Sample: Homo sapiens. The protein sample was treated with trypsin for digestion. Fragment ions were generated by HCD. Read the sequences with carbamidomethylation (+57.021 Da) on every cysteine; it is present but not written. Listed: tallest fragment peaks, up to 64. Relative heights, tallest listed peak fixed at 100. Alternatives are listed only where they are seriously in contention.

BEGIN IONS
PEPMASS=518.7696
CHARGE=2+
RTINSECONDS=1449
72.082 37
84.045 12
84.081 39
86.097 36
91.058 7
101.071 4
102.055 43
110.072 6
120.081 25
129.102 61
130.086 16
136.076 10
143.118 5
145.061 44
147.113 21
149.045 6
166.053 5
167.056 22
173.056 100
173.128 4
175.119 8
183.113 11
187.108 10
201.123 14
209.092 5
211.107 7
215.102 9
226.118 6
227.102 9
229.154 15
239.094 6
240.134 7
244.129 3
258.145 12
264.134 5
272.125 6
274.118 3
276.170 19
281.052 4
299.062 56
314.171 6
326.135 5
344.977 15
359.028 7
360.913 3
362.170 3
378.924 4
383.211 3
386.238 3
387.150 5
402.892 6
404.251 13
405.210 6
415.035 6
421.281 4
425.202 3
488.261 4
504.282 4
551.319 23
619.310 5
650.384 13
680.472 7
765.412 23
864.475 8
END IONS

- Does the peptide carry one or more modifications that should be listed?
  Yes, the peptide has carbamylation on the N-terminus.

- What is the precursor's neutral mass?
  With 1.00728 as the proton mass, (m/z − 1.00728) × 2 = 1035.525 Da.

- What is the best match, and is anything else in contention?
  - [Carbamyl]-EVDVFKEK: secure

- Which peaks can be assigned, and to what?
  147.113 (y1); 404.251 (y3); 551.319 (y4); 650.384 (y5); 765.412 (y6); 383.211 (y6^2+); 864.475 (y7); 173.056 (b1); 272.125 (b2); 387.150 (b3); 129.102 (y1-H2O); 130.086 (y1-NH3); 258.145 (y2-H2O); 386.238 (y3-H2O); 145.061 (a1); 244.129 (a2); 314.171 (int VDV); 362.170 (int DVF); 405.210 (int FKE); 504.282 (int VFKE); 72.082 (V immonium); 84.045 (E-H2O immonium); 84.081 (K-NH3 immonium); 102.055 (E immonium); 120.081 (F immonium)

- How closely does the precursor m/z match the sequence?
  The error is +0.9 ppm relative to the theoretical m/z of 518.7691.

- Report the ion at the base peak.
  m/z 173.056 corresponds to b1, i.e. the first residue (E), charge 1+.

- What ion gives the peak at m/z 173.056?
  The peak at m/z 173.056 is assigned to b1, which represents the first residue (E), charge 1+.